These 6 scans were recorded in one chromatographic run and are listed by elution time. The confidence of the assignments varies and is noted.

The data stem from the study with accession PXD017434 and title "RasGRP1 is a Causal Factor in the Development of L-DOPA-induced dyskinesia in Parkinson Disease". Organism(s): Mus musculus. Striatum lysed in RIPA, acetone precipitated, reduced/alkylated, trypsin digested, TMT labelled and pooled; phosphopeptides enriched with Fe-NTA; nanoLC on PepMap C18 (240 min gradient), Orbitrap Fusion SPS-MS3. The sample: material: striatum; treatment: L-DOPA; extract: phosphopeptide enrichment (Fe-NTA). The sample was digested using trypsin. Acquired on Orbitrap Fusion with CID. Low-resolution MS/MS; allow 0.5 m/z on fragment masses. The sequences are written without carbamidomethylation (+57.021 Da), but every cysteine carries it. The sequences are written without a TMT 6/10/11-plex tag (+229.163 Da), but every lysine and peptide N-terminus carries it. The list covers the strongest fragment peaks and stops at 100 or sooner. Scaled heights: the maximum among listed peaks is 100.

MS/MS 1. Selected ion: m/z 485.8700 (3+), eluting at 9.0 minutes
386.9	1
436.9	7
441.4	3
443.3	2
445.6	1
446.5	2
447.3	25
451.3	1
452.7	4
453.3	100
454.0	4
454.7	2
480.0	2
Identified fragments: {"453.3": "precursor-H3PO4^3"}
Interpretation: ASS[Phospho]EEEDHSR
Posterior probability: 30%
Alternatives: AS[Phospho]SEEEDHSR 25%; ASSEEEDHS[Phospho]R 5%; anything else 40%

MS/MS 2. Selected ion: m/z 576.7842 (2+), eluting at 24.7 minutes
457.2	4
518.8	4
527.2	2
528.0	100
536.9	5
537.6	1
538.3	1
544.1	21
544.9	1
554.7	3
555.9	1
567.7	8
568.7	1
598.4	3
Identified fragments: {"457.2": "b(3)-H3PO4", "528.0": "precursor-H3PO4^2"}
Interpretation: SAS[Phospho]APASPR
Posterior probability: 55%
Alternatives: S[Phospho]ASAPASPR 35%

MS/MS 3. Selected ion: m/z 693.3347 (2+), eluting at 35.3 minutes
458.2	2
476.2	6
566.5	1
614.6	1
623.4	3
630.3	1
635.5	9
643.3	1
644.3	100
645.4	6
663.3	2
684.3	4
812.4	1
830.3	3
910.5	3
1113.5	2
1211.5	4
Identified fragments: {"476.2": "y(4)", "910.5": "b(5)", "1211.5": "b(8) +SVD", "812.4": "b(5)-H3PO4", "1113.5": "b(8)-H3PO4", "644.3": "precursor-H3PO4^2", "684.3": "precursor-H2O^2"}
Interpretation: ERS[Phospho]LDSVDR
Posterior probability: 80%
Alternatives: ERSLDS[Phospho]VDR 10%

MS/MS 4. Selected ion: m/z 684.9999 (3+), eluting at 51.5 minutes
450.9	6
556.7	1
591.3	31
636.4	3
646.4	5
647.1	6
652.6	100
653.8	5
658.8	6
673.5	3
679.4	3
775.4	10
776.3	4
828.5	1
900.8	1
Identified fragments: {"775.4": "y(8)", "673.5": "b(5)", "450.9": "b(7)^2 +AR", "646.4": "y(12)-H2O^2", "591.3": "b(10)-H3PO4^2", "652.6": "precursor-H3PO4^3", "776.3": "y(8) 13C"}
Interpretation: AGALMARPNS[Phospho]PQSSGSGR
Posterior probability: 55%
Alternatives: anything else 45%

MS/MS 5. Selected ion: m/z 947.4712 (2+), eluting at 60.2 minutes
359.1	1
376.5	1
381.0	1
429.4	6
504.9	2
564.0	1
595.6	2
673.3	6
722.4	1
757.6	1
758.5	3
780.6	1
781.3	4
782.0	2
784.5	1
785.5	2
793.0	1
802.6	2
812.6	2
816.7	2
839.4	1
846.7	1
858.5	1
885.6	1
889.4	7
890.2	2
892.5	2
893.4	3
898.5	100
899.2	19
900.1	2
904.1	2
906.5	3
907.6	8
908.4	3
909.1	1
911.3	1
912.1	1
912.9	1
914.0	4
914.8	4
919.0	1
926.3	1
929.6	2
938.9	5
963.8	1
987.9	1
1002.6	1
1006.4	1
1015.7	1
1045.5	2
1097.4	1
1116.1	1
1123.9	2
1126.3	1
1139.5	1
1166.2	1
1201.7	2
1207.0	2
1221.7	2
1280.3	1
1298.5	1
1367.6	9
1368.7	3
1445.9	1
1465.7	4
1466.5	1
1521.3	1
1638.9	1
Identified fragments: {"1201.7": "y(9)", "1465.7": "y(11) +PS[Phospho]", "429.4": "b(2) +AQ", "785.5": "y(5)-NH3", "1367.6": "y(11)-H3PO4", "898.5": "precursor-H3PO4^2", "1466.5": "y(11) 13C"}
Interpretation: AQPS[Phospho]QAAEEPAEK
Posterior probability: 99%
Alternatives: nothing close

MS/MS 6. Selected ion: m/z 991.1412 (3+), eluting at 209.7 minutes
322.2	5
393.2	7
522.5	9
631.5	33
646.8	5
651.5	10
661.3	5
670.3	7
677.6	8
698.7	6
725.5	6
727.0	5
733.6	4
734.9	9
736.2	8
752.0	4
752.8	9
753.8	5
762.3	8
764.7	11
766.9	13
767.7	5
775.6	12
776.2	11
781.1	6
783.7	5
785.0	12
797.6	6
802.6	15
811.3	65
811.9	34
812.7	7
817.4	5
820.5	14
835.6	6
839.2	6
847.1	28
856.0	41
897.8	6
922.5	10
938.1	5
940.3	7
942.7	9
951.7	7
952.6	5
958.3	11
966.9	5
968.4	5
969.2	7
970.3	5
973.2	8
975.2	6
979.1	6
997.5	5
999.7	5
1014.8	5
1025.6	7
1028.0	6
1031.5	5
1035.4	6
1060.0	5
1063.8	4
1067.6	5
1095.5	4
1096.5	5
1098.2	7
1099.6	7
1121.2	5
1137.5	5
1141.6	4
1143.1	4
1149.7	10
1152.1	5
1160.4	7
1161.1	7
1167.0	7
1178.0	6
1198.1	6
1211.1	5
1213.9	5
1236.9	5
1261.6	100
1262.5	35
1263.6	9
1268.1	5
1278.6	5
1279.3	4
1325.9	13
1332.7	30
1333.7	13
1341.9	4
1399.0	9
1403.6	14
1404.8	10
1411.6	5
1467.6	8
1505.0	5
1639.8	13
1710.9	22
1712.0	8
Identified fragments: {"322.2": "y(2) +FR", "393.2": "y(3) +A", "522.5": "y(4) +E", "651.5": "y(5) +E", "764.7": "y(6) +L", "835.6": "y(7) +A", "922.5": "y(8) +S", "1261.6": "y(11) +PEL", "631.5": "y(11)^2", "1332.7": "y(12) +A", "1403.6": "y(13) +A", "1505.0": "y(14) +T", "968.4": "b(6)", "1096.5": "b(8) +GA", "1467.6": "b(12)", "785.0": "b(13)^2 +T", "1639.8": "b(14) +A", "820.5": "b(14)^2", "1710.9": "b(15) +A", "856.0": "b(15)^2", "1161.1": "b(21)^2", "1325.9": "b(24)^2 +EEA", "1399.0": "b(25)^2 +F", "776.2": "b(13)-H2O^2", "811.3": "b(14)-H2O^2", "847.1": "b(15)-H2O^2", "1262.5": "y(11) 13C", "1333.7": "y(12) 13C", "1404.8": "y(13) 13C", "1712.0": "b(15) 13C"}
Interpretation: LS[Phospho]LESEGANEGATAAPELSALEEAFR
Posterior probability: 50%
Alternatives: LSLES[Phospho]EGANEGATAAPELSALEEAFR 50%